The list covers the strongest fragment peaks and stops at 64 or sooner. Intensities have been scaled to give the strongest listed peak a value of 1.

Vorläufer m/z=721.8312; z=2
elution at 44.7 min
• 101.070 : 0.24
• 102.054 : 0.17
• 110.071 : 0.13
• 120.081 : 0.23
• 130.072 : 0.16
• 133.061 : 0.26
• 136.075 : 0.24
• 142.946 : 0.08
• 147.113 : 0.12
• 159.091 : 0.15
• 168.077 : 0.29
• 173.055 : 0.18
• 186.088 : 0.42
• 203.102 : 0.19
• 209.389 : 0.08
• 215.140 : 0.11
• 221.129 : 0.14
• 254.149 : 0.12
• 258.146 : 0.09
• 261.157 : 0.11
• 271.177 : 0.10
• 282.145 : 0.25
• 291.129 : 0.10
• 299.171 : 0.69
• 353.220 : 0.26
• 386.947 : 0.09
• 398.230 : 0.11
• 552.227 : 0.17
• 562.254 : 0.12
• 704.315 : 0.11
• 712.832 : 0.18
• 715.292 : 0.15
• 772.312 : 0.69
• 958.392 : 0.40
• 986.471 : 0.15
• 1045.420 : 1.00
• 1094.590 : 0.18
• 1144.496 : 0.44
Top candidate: QGIVSWGYGC[+45.9877]AQK, 99%
Precursor mass error: -0.3 ppm
Backbone bonds with an ion: 8 of 12
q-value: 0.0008
Peptide ends: one end was not made by the enzyme
Residues the ladder does not order: Q1-G2, G9-Q12
Fragment matches:
• 101.070 : 0.24 = a1
• 102.054 : 0.17 = ?
• 110.071 : 0.13 = ?
• 120.081 : 0.23 = ?
• 130.072 : 0.16 = ?
• 133.061 : 0.26 = ?
• 136.075 : 0.24 = Imm-Y
• 142.946 : 0.08 = ?
• 147.113 : 0.12 = y1
• 159.091 : 0.15 = Imm-W
• 168.077 : 0.29 = b2-H2O
• 173.055 : 0.18 = ?
• 186.088 : 0.42 = b2
• 203.102 : 0.19 = ?
• 209.389 : 0.08 = ?
• 215.140 : 0.11 = ?
• 221.129 : 0.14 = ?
• 254.149 : 0.12 = ?
• 258.146 : 0.09 = y2-NH3
• 261.157 : 0.11 = ?
• 271.177 : 0.10 = a3
• 282.145 : 0.25 = b3-NH3
• 291.129 : 0.10 = ?
• 299.171 : 0.69 = b3
• 353.220 : 0.26 = ?
• 386.947 : 0.09 = ?
• 398.230 : 0.11 = ?
• 552.227 : 0.17 = y5
• 562.254 : 0.12 = ?
• 704.315 : 0.11 = ?
• 712.832 : 0.18 = precursor-H2O++
• 715.292 : 0.15 = y6
• 772.312 : 0.69 = y7
• 958.392 : 0.40 = y8
• 986.471 : 0.15 = ?
• 1045.420 : 1.00 = y9
• 1094.590 : 0.18 = ?
• 1144.496 : 0.44 = y10

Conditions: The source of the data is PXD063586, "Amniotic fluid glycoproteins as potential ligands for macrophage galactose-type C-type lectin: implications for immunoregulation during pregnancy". The sample was obtained from Homo sapiens. Experimental condition: material: amniotic fluid. enzyme=trypsin. The spectra were recorded on Orbitrap Exploris 480.